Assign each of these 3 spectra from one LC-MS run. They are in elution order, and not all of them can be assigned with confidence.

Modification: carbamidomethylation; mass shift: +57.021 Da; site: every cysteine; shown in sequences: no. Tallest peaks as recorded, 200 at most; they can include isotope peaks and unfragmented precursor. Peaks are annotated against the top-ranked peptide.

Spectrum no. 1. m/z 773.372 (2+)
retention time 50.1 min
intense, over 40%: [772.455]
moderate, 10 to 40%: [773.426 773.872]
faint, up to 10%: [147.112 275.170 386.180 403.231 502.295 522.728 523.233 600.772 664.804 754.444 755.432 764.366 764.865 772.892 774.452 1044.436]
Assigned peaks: 147.112: y1; 275.170: y3; 386.180: b4; 403.231: y5; 502.295: y6; 522.728: b10++; 523.233: b10++ isotope; 600.772: b12++; 664.804: b14++; 764.366: parent-H2O++; 764.865: parent-H2O++ isotope; 1044.436: b10
Candidate sequences: {"GGRDHSTFAN(deam)VGAGAK": "90%"}
Bonds covered: 7 of 15; Residues whose order the peaks leave open: G1-D4, H5-N10

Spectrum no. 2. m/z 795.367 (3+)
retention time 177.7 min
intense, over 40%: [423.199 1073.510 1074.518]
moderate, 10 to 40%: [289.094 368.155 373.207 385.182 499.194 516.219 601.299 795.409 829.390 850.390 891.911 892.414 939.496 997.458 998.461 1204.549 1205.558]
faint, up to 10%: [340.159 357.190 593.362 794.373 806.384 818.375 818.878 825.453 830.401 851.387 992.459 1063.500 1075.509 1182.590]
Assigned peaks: 289.094: b3; 806.384: y7; 818.375: y15++; 818.878: y15++ isotope; 891.911: y16++; 892.414: y16++ isotope; 992.459: y8; 1063.500: y9
Candidate sequences: {"AGCQAIFGLSDAEAWSDEAKEK picked at isotope +1": "90%"}
Bonds covered: 6 of 21; Residues whose order the peaks leave open: A1-C3, Q4-I6, G8-E13, S16-K22

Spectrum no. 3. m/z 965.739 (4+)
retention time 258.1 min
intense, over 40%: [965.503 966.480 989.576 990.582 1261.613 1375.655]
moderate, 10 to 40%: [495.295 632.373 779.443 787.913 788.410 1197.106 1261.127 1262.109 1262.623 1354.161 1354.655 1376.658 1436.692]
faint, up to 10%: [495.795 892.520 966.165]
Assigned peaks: 495.295: y9++; 495.795: y9++ isotope; 632.373: y6; 779.443: y7; 892.520: y8; 989.576: y9; 990.582: y9 isotope; 1261.127: b24++; 1354.161: b25++; 1354.655: b13-NH3
Candidate sequences: {"LADLLKEGMDGEVNIGIASHQAEEWYPLFGSLVTR picked at isotope +1": "55%", "another sequence or form": "45%"}

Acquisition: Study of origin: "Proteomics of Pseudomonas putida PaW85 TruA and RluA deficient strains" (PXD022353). Taxonomy: Pseudomonas putida KT2440. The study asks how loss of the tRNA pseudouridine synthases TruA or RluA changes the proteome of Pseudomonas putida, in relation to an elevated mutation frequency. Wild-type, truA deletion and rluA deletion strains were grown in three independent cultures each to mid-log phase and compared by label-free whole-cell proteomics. Experimental condition: strain: PaW85 (KT2440 isogenic); material: whole cells; genotype: truA deletion; medium: M9 glucose + casamino acids; time: mid-log phase. The digestion used trypsin. These spectra were measured on LTQ Orbitrap XL.